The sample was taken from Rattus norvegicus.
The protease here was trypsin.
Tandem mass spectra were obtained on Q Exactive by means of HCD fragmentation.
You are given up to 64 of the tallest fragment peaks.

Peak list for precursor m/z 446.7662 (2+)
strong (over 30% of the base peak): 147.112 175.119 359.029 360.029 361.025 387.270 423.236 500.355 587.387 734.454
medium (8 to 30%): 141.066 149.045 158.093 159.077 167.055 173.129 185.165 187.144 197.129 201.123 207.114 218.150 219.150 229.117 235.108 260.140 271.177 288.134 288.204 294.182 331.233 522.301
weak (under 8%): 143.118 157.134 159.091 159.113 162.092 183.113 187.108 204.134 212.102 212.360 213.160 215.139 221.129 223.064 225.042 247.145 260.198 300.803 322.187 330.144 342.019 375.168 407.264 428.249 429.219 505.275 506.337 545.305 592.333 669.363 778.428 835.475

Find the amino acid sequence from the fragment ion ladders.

Precursor: m/z 446.7662; charge: 2+; neutral mass: 891.518 Da.

The y series is read from the C-terminus and starts from water plus a proton (19.018):
y1 175.119: +156.101 = R
y2 288.204: +113.085 = L/I
y3 387.270: +99.066 = V
y4 500.355: +113.085 = L/I
y5 587.387: +87.032 = S
y6 734.454: +147.067 = F
Gap from the last y ion to MH+: 158.07 = perhaps A + S, or G + T (order unknown)

What the steps support is <gap 158.07>FSLVLR; they leave the rest open. Leu and Ile weigh the same, so both are written L.

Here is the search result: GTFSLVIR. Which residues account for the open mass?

GT weighs 158.069, for the gap of 158.07.
Total: 891.518 Da calculated, 891.518 Da from the precursor.

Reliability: 99%
Interpreted peaks:
175.119 → y1
288.204 → y2
387.270 → y3
500.355 → y4
587.387 → y5
734.454 → y6
159.077 → b2
158.093 → y1-NH3
271.177 → y2-NH3
141.066 → b2-H2O
288.134 → b3-H2O
375.168 → b4-H2O